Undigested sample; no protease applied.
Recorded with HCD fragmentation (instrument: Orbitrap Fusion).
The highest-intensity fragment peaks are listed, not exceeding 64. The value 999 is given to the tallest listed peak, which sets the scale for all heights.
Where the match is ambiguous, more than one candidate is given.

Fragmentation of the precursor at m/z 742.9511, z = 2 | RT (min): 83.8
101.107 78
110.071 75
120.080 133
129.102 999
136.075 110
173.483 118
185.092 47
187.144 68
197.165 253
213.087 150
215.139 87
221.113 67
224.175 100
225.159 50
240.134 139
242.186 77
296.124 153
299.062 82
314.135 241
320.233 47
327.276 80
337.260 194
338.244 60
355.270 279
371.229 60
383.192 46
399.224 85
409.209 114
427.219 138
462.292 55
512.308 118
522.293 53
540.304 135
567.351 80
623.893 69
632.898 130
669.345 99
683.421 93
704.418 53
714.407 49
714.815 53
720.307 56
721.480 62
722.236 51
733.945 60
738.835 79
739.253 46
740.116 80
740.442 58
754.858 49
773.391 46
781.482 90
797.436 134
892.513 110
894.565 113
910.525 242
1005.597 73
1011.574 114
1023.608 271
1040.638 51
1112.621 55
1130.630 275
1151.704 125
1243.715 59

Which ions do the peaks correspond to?
355.270,b3
1130.630,y10
1023.608,b9
314.135,internal PDT
337.260,b3-H2O
296.124,internal PDT-H2O
427.219,internal LPDT
540.304,internal PDTIL
632.898,b11 2+
1151.704,b10
512.308,b9 2+
894.565,b8
224.175,b2-H2O
669.345,internal PDTILE
683.421,b12 2+
781.482,b7
567.351,b5
327.276,a3
101.107,a1
242.186,b2
1005.597,b9-H2O
623.893,b11-H2O 2+
221.113,y2
338.244,b3-NH3
371.229,internal LEK
733.945,precursor-H2O 2+
1243.715,y11
1112.621,y10-H2O
462.292,y4
704.418,y6
225.159,b2-NH3

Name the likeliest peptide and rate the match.
#1 KLLPDTILEKLTT - 99%

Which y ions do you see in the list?
y2, y4, y6, y10 and y11.

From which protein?
U3 small nucleolar RNA-associated protein NOL7 (NOL7, Q9UMY1), residues 112 to 124.

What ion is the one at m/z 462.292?
The identity of the m/z 462.292 peak is y4: the last 4 residues (KLTT), charge 1+.